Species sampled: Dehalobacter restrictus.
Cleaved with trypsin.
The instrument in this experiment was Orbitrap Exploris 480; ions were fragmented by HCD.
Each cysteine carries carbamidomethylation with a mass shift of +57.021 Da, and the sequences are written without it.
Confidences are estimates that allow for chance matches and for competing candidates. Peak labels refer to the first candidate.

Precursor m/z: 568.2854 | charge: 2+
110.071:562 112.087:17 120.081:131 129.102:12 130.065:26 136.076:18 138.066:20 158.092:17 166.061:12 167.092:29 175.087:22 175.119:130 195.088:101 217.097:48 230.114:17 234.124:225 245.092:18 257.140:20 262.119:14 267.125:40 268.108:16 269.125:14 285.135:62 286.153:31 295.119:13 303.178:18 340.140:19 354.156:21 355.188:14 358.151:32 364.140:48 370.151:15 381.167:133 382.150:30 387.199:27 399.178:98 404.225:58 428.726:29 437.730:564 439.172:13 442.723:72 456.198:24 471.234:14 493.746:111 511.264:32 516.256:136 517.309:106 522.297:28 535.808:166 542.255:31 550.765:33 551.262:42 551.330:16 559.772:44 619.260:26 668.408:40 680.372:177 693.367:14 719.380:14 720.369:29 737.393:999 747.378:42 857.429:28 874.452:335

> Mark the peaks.
y6 at 737.39, y7++ at 437.73, imm(H) at 110.07, y7 at 874.45, a2 at 234.12, y5 at 680.37, b3-H2O at 381.17, imm(F) at 120.08, y1 at 175.12, y4 at 517.31, int. HG at 195.09, b3 at 399.18, int. FH at 285.14, y3 at 404.23, prec-NH3++ at 559.77, int. HGY at 358.15, y8++ at 511.26, y2-NH3 at 286.15, b3-NH3 at 382.15, y6-NH3 at 720.37, int. HG-CO at 167.09, y7-H2O++ at 428.73, y7-NH3 at 857.43, y3-NH3 at 387.20, b5 at 619.26, b4 at 456.20, int. FH-CO at 257.14, imm(Y) at 136.08, y2 at 303.18, b2-NH3 at 245.09, int. TQ at 230.11, y1-NH3 at 158.09, imm(R-NH3) at 112.09, b2 at 262.12, int. HGYL at 471.23, y6-H2O at 719.38, b4-NH3 at 439.17

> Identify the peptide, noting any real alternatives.
NFHGYLTQR
Posterior probability: 99%

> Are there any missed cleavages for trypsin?
Missed sites: 0.